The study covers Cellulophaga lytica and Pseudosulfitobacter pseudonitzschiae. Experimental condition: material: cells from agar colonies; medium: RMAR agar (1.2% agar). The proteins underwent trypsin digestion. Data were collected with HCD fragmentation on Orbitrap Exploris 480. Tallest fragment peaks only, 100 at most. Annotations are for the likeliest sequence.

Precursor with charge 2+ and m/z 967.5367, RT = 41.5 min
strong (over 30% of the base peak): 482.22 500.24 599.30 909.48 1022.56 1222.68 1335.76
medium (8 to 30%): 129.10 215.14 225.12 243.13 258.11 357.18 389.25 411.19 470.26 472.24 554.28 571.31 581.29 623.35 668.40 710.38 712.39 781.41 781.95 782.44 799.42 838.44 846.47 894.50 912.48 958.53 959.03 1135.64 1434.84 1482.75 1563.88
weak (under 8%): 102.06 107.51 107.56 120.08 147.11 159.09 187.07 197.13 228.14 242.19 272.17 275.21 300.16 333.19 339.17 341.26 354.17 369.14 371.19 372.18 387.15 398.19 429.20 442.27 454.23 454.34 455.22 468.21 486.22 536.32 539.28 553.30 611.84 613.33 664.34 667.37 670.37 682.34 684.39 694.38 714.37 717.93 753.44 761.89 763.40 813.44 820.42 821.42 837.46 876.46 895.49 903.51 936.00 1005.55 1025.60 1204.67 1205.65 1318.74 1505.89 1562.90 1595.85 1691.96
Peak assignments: y1 +K 147.11, y2 +K 275.21, y3 +N 389.25, y4 +F 536.32, y5 +S 623.35, y6 +S 710.38, y7 +Q 838.44, y8 +A 909.48, y9 +I 1022.56, y10 +L 1135.64, y11 +S 1222.68, y11^2 611.84, y12 +I 1335.76, y12^2 668.40, y13 +V 1434.84, y13^2 717.93, y14 +A 1505.89, y14^2 753.44, y15 +G 1562.90, y15^2 781.95, y16 +E 1691.96, y16^2 846.47, b2 +EL 243.13, b3 +E 372.18, b4 +G 429.20, b5 +A 500.24, b6 +V 599.30, b7 +I 712.39, b8 +S 799.42, b10 +LI 1025.60, y1-18 129.10, y7-18 820.42, y7-17 821.42, y9-17 1005.55, y11-18 1204.67, y11-17 1205.65, y12-17 1318.74, y16-18^2 837.46, b2-18 225.12, b3-18 354.17, b4-18 411.19, b5-18 482.22, b6-18 581.29, b7-18 694.38, b8-18 781.41, b9-18 894.50, a1 102.06, a2 215.14, a5 472.24, a6 571.31, a7 684.39, prec-18^2 958.53, prec-17^2 959.03, int EG 187.07, int GAV 228.14, int EGA 258.11, int LEG 300.16, int EGAV 357.18, int LEGA 371.19, imm(F) 120.08, y15^2 iso1 782.44
First choice: ELEGAVISLIAQSSFNKK
Reliability: 99%
Other candidates: none found
Mods: none; Error: +3.5 ppm; Order not fixed by the main ion series: E1-L2